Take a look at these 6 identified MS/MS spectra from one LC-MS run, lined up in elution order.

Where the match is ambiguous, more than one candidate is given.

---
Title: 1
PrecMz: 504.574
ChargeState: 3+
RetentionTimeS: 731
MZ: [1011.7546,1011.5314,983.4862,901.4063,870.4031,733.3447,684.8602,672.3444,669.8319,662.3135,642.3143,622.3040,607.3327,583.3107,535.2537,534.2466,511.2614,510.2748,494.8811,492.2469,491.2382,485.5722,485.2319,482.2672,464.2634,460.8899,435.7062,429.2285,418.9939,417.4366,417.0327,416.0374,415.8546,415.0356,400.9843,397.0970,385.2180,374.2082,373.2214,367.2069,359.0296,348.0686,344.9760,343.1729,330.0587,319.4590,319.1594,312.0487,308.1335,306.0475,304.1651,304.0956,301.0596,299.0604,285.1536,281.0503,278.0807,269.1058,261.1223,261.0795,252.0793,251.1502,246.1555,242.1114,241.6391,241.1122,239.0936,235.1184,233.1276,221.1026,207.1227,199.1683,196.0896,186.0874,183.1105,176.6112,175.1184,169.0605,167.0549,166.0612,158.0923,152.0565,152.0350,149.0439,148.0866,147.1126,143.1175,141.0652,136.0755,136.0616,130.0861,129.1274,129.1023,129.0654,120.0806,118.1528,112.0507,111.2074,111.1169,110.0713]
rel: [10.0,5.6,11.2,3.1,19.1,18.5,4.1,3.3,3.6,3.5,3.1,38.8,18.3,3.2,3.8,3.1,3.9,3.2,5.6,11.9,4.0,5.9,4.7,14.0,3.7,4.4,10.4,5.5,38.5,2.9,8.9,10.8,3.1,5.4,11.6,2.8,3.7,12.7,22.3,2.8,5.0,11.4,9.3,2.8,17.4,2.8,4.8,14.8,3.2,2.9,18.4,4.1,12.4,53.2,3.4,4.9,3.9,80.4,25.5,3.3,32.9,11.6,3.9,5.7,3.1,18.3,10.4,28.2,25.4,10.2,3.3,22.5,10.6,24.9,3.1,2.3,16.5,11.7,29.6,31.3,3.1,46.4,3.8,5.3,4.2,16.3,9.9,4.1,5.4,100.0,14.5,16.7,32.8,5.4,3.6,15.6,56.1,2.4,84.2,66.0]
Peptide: MHPYLHAQSQGDK [99%]
Annotation: 269.1058 is b2; 110.0713 is H immonium; 622.3040 is y11^2+; 129.1023 is y1-H2O; 870.4031 is y8; 733.3447 is y7; 241.1122 is a2; 147.1126 is y1; 130.0861 is y1-NH3; 374.2082 is int PYL; 492.2469 is y9^2+; 983.4862 is y9; 435.7062 is y8^2+; 136.0755 is Y immonium; 319.1594 is y3; 460.8899 is y12^3+; 511.2614 is int HPYL; 662.3135 is y6; 534.2466 is y5

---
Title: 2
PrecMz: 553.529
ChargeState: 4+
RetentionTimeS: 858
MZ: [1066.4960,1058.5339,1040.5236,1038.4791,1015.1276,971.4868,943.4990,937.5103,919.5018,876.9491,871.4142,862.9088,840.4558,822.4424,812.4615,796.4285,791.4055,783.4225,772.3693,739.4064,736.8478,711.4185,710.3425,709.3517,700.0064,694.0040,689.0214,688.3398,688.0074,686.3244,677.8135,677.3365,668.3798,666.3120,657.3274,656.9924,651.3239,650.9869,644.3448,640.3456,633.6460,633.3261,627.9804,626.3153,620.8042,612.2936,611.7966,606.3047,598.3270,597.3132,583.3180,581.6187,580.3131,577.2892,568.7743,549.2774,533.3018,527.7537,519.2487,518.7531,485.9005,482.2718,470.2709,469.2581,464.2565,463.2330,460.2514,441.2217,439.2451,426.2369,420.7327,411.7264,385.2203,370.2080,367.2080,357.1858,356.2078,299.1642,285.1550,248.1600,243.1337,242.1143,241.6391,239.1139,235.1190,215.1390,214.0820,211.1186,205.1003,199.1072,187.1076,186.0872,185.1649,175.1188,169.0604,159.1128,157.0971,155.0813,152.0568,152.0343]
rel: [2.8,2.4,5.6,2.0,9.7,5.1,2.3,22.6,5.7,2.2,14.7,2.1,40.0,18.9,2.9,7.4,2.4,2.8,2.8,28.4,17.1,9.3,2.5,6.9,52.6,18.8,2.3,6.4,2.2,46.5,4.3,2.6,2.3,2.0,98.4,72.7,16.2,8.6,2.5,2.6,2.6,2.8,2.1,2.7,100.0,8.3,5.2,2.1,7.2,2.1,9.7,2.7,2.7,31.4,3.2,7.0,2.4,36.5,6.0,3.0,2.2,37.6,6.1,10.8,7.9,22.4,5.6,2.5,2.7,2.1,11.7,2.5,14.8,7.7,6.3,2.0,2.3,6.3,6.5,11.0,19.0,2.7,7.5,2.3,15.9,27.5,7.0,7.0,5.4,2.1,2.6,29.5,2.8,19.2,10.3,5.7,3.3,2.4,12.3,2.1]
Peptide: LEARPTATMSVEAQERHER [99%]
Annotation: 620.8042 is y10^2+; 657.3274 is y17^3+ isotope; 656.9924 is y17^3+; 700.0064 is y18^3+; 686.3244 is y11^2+; 840.4558 is b8; 527.7537 is y8^2+; 577.2892 is y9^2+; 739.4064 is b7; 215.1390 is a2; 463.2330 is y7^2+; 175.1188 is y1; 243.1337 is b2; 822.4424 is b8-H2O; 736.8478 is y12^2+; 871.4142 is y15^2+; 420.7327 is b8^2+; 711.4185 is a7; 612.2936 is y10-NH3^2+; 370.2080 is b7^2+; 299.1642 is y4^2+; 470.2709 is b4; 159.1128 is int SV-CO; 1040.5236 is b10-H2O; 611.7966 is y10-H2O^2+; 677.8135 is y11-NH3^2+; 568.7743 is y9-NH3^2+; 518.7531 is y8-H2O^2+; 812.4615 is a8; 772.3693 is y13^2+; 187.1076 is int SV; 441.2217 is y3; 411.7264 is b8-H2O^2+; 1058.5339 is b10; 199.1072 is int PT; 862.9088 is y15-NH3^2+; 357.1858 is int EAR

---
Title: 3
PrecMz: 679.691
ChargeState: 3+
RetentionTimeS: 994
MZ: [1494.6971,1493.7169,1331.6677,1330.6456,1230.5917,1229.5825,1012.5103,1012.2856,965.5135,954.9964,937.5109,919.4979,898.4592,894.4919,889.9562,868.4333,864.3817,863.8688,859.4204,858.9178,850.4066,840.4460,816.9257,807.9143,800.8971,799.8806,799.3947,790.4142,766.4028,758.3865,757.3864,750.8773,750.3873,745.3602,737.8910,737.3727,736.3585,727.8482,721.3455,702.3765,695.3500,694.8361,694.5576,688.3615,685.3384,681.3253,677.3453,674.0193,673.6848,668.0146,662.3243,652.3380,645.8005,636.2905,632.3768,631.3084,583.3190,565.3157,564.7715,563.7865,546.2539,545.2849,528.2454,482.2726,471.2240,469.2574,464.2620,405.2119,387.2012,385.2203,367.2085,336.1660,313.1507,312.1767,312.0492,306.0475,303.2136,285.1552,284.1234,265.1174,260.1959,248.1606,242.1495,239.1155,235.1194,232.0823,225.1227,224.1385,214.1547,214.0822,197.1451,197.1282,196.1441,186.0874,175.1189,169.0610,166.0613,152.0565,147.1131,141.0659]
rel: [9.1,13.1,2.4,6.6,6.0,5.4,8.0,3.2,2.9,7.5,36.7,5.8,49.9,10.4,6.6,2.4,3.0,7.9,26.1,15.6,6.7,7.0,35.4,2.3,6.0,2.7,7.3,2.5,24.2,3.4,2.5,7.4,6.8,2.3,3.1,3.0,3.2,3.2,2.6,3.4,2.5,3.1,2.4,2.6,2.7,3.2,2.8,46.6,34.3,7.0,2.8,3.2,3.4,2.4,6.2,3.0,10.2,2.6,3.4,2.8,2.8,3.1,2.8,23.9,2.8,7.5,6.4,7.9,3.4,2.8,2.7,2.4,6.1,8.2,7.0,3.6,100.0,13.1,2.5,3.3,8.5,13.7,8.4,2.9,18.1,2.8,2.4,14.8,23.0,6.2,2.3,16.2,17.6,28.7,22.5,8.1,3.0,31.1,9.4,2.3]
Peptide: QLYTGATHRDYVTLDKR [99%]
Annotation: 303.2136 is y2; 898.4592 is y15^2+; 674.0193 is p-NH3^3+; 816.9257 is y14^2+; 673.6848 is p-H2O^3+; 859.4204 is b15-NH3^2+; 766.4028 is y13^2+; 214.1547 is a2; 175.1189 is y1; 858.9178 is b15-H2O^2+; 224.1385 is b2-H2O; 583.3190 is y9^2+; 242.1495 is b2; 405.2119 is b3; 954.9964 is y16^2+; 632.3768 is y5; 387.2012 is b3-H2O; 702.3765 is y11^2+; 265.1174 is int YT; 694.8361 is b12-NH3^2+; 737.8910 is y12^2+; 239.1155 is int TH; 546.2539 is b5-NH3; 225.1227 is b2-NH3; 807.9143 is y14-H2O^2+; 745.3602 is b13-NH3^2+

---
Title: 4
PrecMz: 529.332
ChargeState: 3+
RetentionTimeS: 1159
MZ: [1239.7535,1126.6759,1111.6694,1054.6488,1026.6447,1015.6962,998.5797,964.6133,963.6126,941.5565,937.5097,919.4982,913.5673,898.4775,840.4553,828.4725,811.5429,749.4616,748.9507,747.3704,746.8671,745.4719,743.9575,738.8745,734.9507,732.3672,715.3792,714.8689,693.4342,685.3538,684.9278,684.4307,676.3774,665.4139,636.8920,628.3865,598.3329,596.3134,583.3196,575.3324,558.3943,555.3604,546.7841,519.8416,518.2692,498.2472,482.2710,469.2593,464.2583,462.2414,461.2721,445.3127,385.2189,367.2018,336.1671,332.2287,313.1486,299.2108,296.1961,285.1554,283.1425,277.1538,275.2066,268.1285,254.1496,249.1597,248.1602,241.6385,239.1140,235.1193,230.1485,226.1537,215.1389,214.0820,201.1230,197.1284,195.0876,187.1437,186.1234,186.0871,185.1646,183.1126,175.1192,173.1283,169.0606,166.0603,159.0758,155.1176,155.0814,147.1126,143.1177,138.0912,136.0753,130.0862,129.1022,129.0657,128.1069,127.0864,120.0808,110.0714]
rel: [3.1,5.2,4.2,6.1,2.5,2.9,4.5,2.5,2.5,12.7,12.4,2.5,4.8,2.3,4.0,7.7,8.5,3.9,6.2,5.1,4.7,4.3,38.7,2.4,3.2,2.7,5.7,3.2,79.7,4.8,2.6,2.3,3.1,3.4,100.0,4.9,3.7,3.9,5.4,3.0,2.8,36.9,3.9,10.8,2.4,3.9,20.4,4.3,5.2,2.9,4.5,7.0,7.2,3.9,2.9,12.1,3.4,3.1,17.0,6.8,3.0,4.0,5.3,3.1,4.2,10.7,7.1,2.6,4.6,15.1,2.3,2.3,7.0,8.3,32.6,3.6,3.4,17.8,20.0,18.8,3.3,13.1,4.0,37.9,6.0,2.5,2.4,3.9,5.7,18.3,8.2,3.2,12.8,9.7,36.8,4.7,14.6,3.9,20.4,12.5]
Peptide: VTIYAARPGVIIGKK [99%]
Annotation: 636.8920 is y12^2+; 693.4342 is y13^2+; 743.9575 is y14^2+; 173.1283 is a2; 555.3604 is y11^2+; 129.1022 is y1-H2O; 201.1230 is b2; 186.1234 is int GK; 147.1126 is y1; 187.1437 is int TI-CO; 296.1961 is b3-H2O; 183.1126 is b2-H2O; 136.0753 is Y immonium; 332.2287 is y3; 519.8416 is y10^2+; 249.1597 is int IY-CO; 130.0862 is y1-NH3; 811.5429 is y8; 445.3127 is y4; 215.1389 is int TI; 155.0814 is int PG; 275.2066 is y2; 254.1496 is int PGV; 277.1538 is int IY; 127.0864 is int PG-CO; 197.1284 is int TI-H2O; 734.9507 is y14-H2O^2+; 558.3943 is y5

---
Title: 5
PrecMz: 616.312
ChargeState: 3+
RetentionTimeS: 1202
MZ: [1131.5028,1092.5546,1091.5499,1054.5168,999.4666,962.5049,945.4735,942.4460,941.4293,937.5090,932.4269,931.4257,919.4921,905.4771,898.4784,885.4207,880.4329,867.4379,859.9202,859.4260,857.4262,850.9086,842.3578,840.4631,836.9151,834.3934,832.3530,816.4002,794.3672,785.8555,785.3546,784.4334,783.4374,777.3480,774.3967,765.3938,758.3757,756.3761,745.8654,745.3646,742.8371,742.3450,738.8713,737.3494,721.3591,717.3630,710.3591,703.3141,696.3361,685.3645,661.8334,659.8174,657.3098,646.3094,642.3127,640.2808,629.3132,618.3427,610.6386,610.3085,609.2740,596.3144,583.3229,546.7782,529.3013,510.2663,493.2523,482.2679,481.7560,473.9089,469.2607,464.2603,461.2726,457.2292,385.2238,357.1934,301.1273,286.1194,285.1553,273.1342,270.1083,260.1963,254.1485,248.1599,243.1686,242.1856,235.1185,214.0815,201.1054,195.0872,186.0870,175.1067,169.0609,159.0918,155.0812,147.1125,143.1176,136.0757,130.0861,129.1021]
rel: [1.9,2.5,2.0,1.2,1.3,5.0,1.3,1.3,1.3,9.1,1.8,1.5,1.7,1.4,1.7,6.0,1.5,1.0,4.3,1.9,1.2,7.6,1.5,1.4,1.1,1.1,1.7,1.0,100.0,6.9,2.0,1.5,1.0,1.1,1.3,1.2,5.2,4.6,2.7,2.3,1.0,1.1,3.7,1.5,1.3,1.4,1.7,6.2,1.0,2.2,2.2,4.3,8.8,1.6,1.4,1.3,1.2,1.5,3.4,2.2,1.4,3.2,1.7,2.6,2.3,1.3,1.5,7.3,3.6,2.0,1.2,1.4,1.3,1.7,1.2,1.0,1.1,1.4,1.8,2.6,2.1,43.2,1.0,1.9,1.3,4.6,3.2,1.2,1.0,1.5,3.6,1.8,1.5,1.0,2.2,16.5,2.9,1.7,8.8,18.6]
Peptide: NWRAEVEGGYRPGDLK [99%]
Annotation: 794.3672 is b14^2+; 260.1963 is y2; 129.1021 is y1-H2O; 147.1125 is y1; 657.3098 is b5; 130.0861 is y1-NH3; 850.9086 is b15^2+; 785.8555 is b14-NH3^2+; 885.4207 is b7; 962.5049 is y9; 756.3761 is b6; 242.1856 is y2-H2O; 659.8174 is b11^2+; 481.7560 is y9^2+; 610.6386 is p-NH3^3+; 273.1342 is a2; 1092.5546 is y10 isotope; 529.3013 is y5; 155.0812 is int PG; 610.3085 is p-H2O^3+; 270.1083 is int PGD; 1091.5499 is y10; 785.3546 is b14-H2O^2+; 457.2292 is b3; 136.0757 is Y immonium; 905.4771 is y8; 945.4735 is y9-NH3; 640.2808 is b5-NH3; 243.1686 is y2-NH3; 999.4666 is b9; 942.4460 is b8; 857.4262 is a7; 765.3938 is y14-NH3^2+; 629.3132 is a5; 301.1273 is b2; 159.0918 is W immonium

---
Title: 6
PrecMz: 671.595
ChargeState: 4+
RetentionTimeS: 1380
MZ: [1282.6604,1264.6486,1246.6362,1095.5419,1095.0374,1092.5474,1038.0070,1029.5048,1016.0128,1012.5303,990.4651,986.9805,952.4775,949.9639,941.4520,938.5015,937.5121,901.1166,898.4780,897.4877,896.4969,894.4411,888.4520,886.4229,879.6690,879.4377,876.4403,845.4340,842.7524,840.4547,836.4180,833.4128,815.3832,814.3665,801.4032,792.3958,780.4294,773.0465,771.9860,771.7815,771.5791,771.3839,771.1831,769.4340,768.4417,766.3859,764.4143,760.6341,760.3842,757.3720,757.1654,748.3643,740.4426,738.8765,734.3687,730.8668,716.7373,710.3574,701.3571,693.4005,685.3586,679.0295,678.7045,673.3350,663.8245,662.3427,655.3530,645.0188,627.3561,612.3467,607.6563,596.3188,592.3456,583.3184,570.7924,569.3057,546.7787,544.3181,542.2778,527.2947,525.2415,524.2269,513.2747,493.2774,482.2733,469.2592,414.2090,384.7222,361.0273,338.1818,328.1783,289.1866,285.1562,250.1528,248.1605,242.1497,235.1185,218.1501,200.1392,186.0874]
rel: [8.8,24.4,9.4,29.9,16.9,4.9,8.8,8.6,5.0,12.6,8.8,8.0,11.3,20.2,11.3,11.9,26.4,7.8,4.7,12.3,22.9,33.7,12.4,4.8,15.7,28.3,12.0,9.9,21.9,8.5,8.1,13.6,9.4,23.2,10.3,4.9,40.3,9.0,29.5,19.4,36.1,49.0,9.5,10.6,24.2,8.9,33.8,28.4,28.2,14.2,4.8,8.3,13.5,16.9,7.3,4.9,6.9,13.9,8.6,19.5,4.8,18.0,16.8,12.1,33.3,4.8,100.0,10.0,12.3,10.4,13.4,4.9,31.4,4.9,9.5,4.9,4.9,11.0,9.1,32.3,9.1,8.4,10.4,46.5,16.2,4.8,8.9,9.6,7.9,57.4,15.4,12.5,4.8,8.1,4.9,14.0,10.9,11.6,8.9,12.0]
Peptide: GREALQIQWAEHPTASQSTVGFAAK [99%]
Annotation: 655.3530 is b6; 493.2774 is y5; 780.4294 is y8; 894.4411 is y17^2+; 527.2947 is b5; 592.3456 is y6; 879.4377 is b16-H2O^2+; 1264.6486 is y13; 768.4417 is b7; 896.4969 is b8; 949.9639 is y18-NH3^2+; 693.4005 is y7; 328.1783 is b6^2+; 757.3720 is y15-NH3^2+; 710.3574 is b12^2+; 740.4426 is a7; 289.1866 is y3; 888.4520 is b16^2+; 627.3561 is a6; 218.1501 is y2; 952.4775 is b17^2+; 801.4032 is y16^2+; 384.7222 is b7^2+; 1246.6362 is y13-H2O; 414.2090 is b4; 200.1392 is y2-H2O; 1038.0070 is b19-NH3^2+; 1282.6604 is b11; 701.3571 is y14^2+; 524.2269 is int WAEH; 836.4180 is b15-NH3^2+; 986.9805 is b18-H2O^2+; 792.3958 is y16-H2O^2+

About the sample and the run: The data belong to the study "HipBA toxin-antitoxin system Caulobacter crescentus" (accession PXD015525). The sample material stems from Caulobacter vibrioides NA1000. Recorded for this sample: strain: NA1000; material: cells; genotype: wild type; time: exponential phase; medium: PYE; extract: SCX fraction, IMAC phosphopeptide enrichment. Proteins were digested with trypsin. Mass spectrometer: Q Exactive. Fragmentation method: HCD.